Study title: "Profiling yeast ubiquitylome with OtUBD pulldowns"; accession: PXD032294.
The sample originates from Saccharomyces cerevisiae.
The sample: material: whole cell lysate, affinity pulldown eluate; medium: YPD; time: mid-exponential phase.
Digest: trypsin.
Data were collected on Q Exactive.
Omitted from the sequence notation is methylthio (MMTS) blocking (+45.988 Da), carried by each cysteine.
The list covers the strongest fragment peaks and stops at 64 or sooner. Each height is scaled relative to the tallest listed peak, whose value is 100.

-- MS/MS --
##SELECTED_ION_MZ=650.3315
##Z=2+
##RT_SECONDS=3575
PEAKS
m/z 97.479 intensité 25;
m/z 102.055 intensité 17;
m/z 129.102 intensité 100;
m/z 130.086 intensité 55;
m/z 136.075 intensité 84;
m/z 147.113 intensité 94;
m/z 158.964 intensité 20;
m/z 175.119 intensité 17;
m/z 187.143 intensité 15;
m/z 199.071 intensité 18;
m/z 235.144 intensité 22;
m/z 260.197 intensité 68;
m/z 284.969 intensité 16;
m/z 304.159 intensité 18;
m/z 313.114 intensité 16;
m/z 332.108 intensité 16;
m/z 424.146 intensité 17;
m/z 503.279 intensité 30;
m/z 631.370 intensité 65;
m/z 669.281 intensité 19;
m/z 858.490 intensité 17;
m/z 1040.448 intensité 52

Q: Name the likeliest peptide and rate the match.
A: (pyro)-QNSENIKNELK
Estimated confidence: confident, 99%
Runners-up: nothing close

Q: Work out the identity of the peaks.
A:
  102.055 E immonium
  129.102 y1-H2O+
  130.086 y1-NH3+
  147.113 y1+
  260.197 y2+
  313.114 b3+
  424.146 b4-H2O+
  503.279 y4+
  631.370 y5+
  669.281 b6+
  858.490 y7+
  1040.448 b9+